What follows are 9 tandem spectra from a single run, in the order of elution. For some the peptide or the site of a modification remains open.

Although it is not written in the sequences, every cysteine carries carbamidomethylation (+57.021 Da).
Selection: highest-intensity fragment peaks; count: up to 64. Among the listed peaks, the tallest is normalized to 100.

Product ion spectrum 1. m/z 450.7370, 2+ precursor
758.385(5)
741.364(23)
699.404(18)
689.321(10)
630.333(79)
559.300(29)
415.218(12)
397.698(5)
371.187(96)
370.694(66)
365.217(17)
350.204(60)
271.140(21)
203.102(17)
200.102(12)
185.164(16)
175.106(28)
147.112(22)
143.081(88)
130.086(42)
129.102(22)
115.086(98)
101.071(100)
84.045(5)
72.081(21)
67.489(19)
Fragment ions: 147.112: y1, 365.217: y3, 559.300: y5, 630.333: y6, 758.385: y7, 415.218: y8++, 143.081: b2, 271.140: b3, 129.102: y1-H2O, 130.086: y1-NH3, 741.364: y7-NH3, 371.187: y7-NH3++, 115.086: a2, 200.102: internal AQ, 84.045: immonium Q-NH3, 101.071: immonium Q
ID: AAQAGHFAK (confident)
Matched intensity: 72% | Organism: Pseudomonas putida | Stretches of unproven order: G5-H6, F7-A8

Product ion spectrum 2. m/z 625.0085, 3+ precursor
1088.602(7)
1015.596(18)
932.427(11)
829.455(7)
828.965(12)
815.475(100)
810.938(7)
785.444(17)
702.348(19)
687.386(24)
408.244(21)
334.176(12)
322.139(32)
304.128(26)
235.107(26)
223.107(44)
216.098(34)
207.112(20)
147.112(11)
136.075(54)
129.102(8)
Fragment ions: 147.112: y1, 1088.602: y10, 687.386: y13++, 785.444: y15++, 828.965: y16++, 216.098: b2, 129.102: y1-H2O
ID: TNSPVTAIVQDKDGVTVK selected as M+1 (fairly confident)
Matched intensity: 22% | Organism: Pseudomonas putida | Stretches of unproven order: T1-N2, P4-V5, T6-I8, V9-V17

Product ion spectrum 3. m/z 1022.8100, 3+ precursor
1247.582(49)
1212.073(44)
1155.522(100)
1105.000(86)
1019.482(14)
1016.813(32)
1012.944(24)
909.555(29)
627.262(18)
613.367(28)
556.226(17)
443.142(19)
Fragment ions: 613.367: y5, 909.555: y8, 1019.482: y19++, 1105.000: y21++, 1155.522: y22++, 1212.073: y23++, 1247.582: y24++, 443.142: b4-NH3, 556.226: b5-NH3, 627.262: b6-NH3, 1016.813: p-H2O+++
ID: QSEDLALTGNSNSSSN[Deamidated]SYGDEPKAPVLER (doubtful) or QSEDLALTGNSN[Deamidated]SSSNSYGDEPKAPVLER (doubtful) or QSEDLALTGN[Deamidated]SNSSSNSYGDEPKAPVLER (doubtful)
Organism: Pseudomonas putida

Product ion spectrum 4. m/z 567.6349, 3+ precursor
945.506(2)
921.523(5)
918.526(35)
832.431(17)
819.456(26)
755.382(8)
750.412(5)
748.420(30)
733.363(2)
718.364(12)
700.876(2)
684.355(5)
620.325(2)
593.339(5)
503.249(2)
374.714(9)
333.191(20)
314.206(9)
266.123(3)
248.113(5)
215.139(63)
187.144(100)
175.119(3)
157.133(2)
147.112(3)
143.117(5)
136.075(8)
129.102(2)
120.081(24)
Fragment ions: 147.112: y1, 333.191: y2, 733.363: y5, 832.431: y6, 945.506: y7, 266.123: b3, 755.382: b8, 684.355: b13++, 129.102: y1-H2O, 248.113: b3-H2O, 120.081: immonium F
ID: GAHGITAFIVERDWK selected as M+1 (fairly confident)
Matched intensity: 22% | Organism: Pseudomonas putida | Stretches of unproven order: G1-H3, G4-F8, E11-D13

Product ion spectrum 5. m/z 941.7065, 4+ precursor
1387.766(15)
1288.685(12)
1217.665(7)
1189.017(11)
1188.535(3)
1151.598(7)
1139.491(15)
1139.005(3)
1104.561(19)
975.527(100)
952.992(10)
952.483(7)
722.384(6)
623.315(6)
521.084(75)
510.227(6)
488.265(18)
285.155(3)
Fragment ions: 510.227: y4, 623.315: y5, 722.384: y6, 975.527: y9, 488.265: y9++, 1104.561: y10, 1217.665: y11, 1288.685: y12, 1387.766: y13, 1139.005: b21++, 1188.535: b22++
ID: VVETGGNSFAAEREQWDDGNNVVAIEPGVVIGYDR selected as M+1 (doubtful) or VVETGGNSFAAEREQWDDGNNVVALEPGVVIGYDR selected as M+1 (doubtful) or VVETGGN[Deamidated]SFAAEREQWDDGNNVVAIEPGVVIGYDR (doubtful) or VVETGGNSFAAEREQWDDGN[Deamidated]NVVAIEPGVVIGYDR (doubtful)

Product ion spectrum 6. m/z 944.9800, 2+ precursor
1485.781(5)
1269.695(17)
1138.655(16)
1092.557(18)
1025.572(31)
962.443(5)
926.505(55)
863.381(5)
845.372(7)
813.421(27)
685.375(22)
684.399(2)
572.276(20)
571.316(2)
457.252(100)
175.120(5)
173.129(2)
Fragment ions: 175.120: y1, 457.252: y4, 572.276: y5, 813.421: y7, 926.505: y8, 1025.572: y9, 1138.655: y10, 1269.695: y11, 1485.781: y13, 863.381: b8, 962.443: b9, 845.372: b8-H2O
ID: SSLDSEMLVLQLDPQGR selected as M+1 (confident)
Matched intensity: 86% | Organism: Pseudomonas putida | Stretches of unproven order: S1-D4, S5-E6, Q11-L12, P14-G16

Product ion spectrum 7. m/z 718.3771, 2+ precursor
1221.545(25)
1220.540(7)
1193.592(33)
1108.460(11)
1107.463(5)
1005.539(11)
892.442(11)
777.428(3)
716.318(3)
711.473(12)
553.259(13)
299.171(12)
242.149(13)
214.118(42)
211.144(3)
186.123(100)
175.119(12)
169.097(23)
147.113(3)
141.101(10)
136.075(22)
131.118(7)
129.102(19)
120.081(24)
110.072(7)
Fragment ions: 175.119: y1, 777.428: y7, 892.442: y8, 1005.539: y9, 1193.592: y11, 242.149: b2, 299.171: b3, 120.081: immonium F
ID: LQGMLDFEAALAR selected as M+1 (confident)
Matched intensity: 28% | Stretches of unproven order: L1-Q2, F7-A12

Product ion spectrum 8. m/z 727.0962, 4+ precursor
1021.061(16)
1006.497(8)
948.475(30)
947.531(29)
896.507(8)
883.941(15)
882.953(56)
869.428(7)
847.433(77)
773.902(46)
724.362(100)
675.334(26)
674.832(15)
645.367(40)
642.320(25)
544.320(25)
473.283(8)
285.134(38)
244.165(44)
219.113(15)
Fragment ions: 642.320: y5, 869.428: y7, 1006.497: y8, 674.832: y11++, 724.362: y12++, 773.902: y13++, 847.433: y14++, 882.953: y15++, 948.475: y16++, 219.113: b2, 675.334: y11++ 13C
ID: FAGETGDLSMMAFVVDNLHQVHGCLR selected as M+1 (fairly confident)
Matched intensity: 65% | Organism: Pseudomonas putida | Stretches of unproven order: F1-A2, G3-M10, D16-L18, Q20-V21, H22-R26

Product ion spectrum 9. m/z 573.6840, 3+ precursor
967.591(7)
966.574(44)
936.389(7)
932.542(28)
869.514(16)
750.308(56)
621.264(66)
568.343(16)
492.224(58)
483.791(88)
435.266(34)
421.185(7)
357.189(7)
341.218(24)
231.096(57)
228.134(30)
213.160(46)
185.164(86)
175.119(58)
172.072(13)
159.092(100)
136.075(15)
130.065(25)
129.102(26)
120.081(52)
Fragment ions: 869.514: y8, 435.266: y8++, 966.574: y9, 483.791: y9++, 228.134: b2, 341.218: b3, 568.343: b5, 129.102: y1-H2O, 159.092: immonium W
ID: VQILNLAPPAIIAAWK selected as M+1 (fairly confident)
Matched intensity: 39% | Organism: Pseudomonas putida | Stretches of unproven order: V1-Q2, L4-N5, L6-A7, P9-K16

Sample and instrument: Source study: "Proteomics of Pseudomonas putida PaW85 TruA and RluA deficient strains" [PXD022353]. Source species: Pseudomonas putida KT2440. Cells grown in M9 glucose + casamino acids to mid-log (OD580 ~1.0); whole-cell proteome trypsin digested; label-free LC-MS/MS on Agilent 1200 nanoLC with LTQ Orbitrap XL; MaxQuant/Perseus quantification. The sample: strain: PaW85 (KT2440 isogenic); material: whole cells; genotype: rluA deletion; medium: M9 glucose + casamino acids; time: mid-log phase. Proteolysis: trypsin. Which instrument? LTQ Orbitrap XL.